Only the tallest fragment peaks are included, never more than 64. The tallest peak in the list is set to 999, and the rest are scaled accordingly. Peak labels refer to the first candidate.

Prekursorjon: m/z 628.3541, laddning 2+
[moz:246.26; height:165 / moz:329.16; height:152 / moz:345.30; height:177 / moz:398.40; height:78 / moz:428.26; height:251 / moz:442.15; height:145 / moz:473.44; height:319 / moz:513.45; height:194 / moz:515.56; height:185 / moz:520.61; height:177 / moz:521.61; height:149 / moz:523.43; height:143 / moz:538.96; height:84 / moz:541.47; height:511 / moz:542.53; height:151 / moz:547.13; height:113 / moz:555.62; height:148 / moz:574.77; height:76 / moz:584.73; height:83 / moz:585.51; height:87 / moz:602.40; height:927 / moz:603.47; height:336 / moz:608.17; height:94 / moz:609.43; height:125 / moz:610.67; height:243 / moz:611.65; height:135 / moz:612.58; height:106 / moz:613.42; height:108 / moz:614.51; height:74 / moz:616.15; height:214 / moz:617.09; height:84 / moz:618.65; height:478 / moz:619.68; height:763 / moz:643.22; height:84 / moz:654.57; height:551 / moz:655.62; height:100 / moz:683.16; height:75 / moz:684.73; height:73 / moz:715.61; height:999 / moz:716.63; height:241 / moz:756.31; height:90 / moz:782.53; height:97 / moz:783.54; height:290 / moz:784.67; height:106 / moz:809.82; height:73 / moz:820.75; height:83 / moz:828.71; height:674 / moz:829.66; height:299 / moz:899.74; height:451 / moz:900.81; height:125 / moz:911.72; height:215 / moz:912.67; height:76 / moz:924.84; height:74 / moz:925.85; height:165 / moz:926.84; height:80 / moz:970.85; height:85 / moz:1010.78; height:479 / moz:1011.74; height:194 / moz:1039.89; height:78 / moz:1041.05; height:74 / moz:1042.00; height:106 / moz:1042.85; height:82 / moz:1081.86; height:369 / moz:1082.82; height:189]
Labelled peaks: 246.26 = y2+, 345.30 = y3+, 473.44 = y4+, 602.40 = y5+, 715.61 = y6+, 828.71 = y7+, 899.74 = y8+, 970.85 = y9+, 1042.00 = y10+, 428.26 = b5+, 541.47 = b6+, 654.57 = b7+, 783.54 = b8+, 911.72 = b9+, 1010.78 = b10+, 1081.86 = b11+, 585.51 = y5-NH3+, 523.43 = b6-H2O+, 619.68 = precursor-H2O++, 542.53 = b6+ iso1, 603.47 = y5+ iso1, 655.62 = b7+ iso1, 716.63 = y6+ iso1, 784.67 = b8+ iso1, 829.66 = y7+ iso1, 900.81 = y8+ iso1, 912.67 = b9+ iso1, 1011.74 = b10+ iso1, 1042.85 = y10+ iso1, 1082.82 = b11+ iso1
Peptide: VDAAALLEQVAR
Assignment confidence: high
Formula: C54H94N16O18
Matched intensity: 69%
Cleavages seen: 10 of 11
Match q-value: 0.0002
Protein: Uncharacterized protein (SELMODRAFT_448992, D8TBV3)
Residues: 296-307
Protein's organism: Selaginella moellendorffii
Residues the ladder does not order: V1-D2

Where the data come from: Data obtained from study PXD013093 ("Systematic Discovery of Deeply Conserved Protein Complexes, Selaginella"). Organism of origin: Selaginella moellendorffii. Recorded for this sample: run type: fraction series; material: green tissue; extract: native protein extract, size exclusion chromatography; fraction: SEC fraction 04. Proteolysis: trypsin. Acquisition instrument: Orbitrap Fusion Lumos. Fragment tolerance: 0.5 m/z.